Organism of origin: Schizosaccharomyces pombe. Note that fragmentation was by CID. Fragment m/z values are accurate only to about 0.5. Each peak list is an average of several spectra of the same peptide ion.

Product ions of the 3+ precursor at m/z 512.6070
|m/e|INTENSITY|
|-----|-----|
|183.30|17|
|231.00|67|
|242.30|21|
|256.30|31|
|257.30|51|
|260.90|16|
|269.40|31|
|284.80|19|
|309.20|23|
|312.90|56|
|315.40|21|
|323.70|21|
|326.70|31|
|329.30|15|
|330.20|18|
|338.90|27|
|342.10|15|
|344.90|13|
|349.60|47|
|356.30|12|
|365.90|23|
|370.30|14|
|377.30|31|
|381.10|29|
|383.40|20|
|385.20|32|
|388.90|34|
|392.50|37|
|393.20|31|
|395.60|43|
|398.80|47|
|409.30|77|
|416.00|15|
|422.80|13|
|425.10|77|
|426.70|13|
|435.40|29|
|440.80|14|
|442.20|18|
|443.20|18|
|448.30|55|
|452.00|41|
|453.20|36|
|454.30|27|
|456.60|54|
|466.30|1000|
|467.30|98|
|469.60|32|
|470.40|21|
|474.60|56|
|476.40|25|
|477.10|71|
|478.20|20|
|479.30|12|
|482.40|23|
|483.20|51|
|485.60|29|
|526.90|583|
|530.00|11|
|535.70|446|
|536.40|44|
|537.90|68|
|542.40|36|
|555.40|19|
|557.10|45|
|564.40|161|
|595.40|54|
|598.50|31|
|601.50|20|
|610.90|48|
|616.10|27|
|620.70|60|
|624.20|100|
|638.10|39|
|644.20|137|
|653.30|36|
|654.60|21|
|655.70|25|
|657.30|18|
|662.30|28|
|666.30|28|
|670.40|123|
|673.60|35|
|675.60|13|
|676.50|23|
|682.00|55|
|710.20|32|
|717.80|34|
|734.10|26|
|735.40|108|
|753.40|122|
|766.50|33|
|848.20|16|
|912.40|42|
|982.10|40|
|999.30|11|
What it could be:
1) TEVINLLESAGFSR - 99%
Monoisotopic mass: 1534.7991 Da
Share of listed intensity explained: 51%
Bonds covered: 5 of 13
From protein: Structural maintenance of chromosomes protein 3 (psm3, O42649)
Residues whose order the peaks leave open: T1-L6, S9-A10, F12-R14
Fragment matches: 466.30 = y4; 526.90 = b10-18^2; 535.70 = b10^2; 564.40 = b11^2; 670.40 = b6; 753.40 = y7; 735.40 = y7-18; 624.20 = y6; 467.30 = y4 iso1; 409.30 = y3; 377.30 = y7^2